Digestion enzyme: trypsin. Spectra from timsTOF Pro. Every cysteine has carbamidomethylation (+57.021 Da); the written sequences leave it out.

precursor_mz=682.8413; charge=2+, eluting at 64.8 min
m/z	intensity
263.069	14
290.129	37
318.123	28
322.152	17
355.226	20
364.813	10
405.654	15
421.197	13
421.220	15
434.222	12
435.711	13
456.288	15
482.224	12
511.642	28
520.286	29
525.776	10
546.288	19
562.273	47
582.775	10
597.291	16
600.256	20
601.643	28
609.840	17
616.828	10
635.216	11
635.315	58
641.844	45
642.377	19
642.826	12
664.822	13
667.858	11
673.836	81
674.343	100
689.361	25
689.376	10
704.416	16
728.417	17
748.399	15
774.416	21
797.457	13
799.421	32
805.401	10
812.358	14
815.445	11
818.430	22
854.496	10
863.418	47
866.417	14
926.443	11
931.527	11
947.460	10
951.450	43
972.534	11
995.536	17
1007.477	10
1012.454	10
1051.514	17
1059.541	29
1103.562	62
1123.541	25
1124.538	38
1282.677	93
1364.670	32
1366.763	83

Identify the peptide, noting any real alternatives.
1) QLLM[Oxidation]DLDVVM[Oxidation]R | very strong

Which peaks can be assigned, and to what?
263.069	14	unknown
290.129	37	unknown
318.123	28	unknown
322.152	17	y2
355.226	20	unknown
364.813	10	unknown
405.654	15	unknown
421.197	13	unknown
421.220	15	y3
434.222	12	unknown
435.711	13	unknown
456.288	15	y4-CH4SO
482.224	12	unknown
511.642	28	unknown
520.286	29	y4
525.776	10	unknown
546.288	19	unknown
562.273	47	y9++
582.775	10	unknown
597.291	16	unknown
600.256	20	unknown
601.643	28	unknown
609.840	17	unknown
616.828	10	unknown
635.216	11	unknown
635.315	58	y5
641.844	45	unknown
642.377	19	unknown
642.826	12	unknown
664.822	13	unknown
667.858	11	unknown
673.836	81	precursor-H2O++
674.343	100	precursor-H2O++ isotope
689.361	25	unknown
689.376	10	unknown
704.416	16	unknown
728.417	17	unknown
748.399	15	y6
774.416	21	unknown
797.457	13	unknown
799.421	32	y7-CH4SO
805.401	10	unknown
812.358	14	unknown
815.445	11	unknown
818.430	22	unknown
854.496	10	unknown
863.418	47	y7
866.417	14	unknown
926.443	11	unknown
931.527	11	unknown
947.460	10	unknown
951.450	43	unknown
972.534	11	unknown
995.536	17	unknown
1007.477	10	unknown
1012.454	10	unknown
1051.514	17	unknown
1059.541	29	y9-CH4SO
1103.562	62	unknown
1123.541	25	y9
1124.538	38	unknown
1282.677	93	unknown
1364.670	32	unknown
1366.763	83	unknown

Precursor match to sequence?
That is an error of -11.7 ppm, since the calculated m/z is 682.8493.

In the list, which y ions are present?
y2, y3, y4, y5, y6, y7 and y9.

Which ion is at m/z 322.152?
Identity of m/z 322.152: y2 - the last 2 residues (MR), charge 1+.

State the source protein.
Dual specificity mitogen-activated protein kinase kinase 4 (MAP2K4, A0AAA9T950), residues 267 to 277.